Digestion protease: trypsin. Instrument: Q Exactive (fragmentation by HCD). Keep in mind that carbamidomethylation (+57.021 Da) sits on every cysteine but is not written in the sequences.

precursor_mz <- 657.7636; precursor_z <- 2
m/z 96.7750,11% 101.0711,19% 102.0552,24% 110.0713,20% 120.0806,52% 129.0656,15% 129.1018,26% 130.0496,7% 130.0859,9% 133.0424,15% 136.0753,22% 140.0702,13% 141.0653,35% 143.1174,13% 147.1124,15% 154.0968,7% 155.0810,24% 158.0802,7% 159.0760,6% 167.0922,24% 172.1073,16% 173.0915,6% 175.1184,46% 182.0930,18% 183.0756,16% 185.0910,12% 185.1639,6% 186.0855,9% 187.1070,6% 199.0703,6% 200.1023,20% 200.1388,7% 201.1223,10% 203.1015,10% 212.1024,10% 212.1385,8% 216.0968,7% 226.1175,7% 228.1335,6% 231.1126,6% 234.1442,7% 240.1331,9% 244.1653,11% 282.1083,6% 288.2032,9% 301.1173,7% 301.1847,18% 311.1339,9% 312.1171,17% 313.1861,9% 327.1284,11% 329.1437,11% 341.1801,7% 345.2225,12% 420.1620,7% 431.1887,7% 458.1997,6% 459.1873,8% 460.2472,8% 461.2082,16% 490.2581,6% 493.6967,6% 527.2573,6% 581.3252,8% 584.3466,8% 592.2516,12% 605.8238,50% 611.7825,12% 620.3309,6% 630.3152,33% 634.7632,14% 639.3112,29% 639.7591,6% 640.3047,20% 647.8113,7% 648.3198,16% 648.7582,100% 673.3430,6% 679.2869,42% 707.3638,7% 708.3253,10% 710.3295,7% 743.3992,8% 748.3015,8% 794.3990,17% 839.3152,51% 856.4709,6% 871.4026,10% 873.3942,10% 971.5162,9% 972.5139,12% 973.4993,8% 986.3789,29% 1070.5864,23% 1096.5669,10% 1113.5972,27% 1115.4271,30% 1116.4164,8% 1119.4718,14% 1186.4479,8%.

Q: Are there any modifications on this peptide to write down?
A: Negative.

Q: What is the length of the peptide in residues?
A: 11 amino acid residues.

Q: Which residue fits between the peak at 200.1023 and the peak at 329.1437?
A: The spacing of 129.0414 matches glutamate (E), whose residue mass is 129.0426.

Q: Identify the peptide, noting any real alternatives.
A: QAEFCSMCGPK [very high]

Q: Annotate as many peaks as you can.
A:
- 648.7582: precursor-H2O(2+)
- 120.0806: imm F
- 839.3152: y7
- 679.2869: y6
- 1115.4271: y9
- 986.3789: y8
- 129.1018: y1-H2O
- 102.0552: imm E
- 200.1023: b2
- 101.0711: a1
- 301.1847: y3
- 182.0930: b2-H2O
- 312.1171: b3-NH3
- 172.1073: a2
- 183.0756: b2-NH3
- 147.1124: y1
- 133.0424: imm C(cam)
- 592.2516: y5
- 244.1653: y2
- 329.1437: b3
- 130.0859: y1-NH3
- 311.1339: b3-H2O
- 459.1873: b4-NH3
- 420.1620: y7(2+)
- 493.6967: y8(2+)
- 458.1997: b4-H2O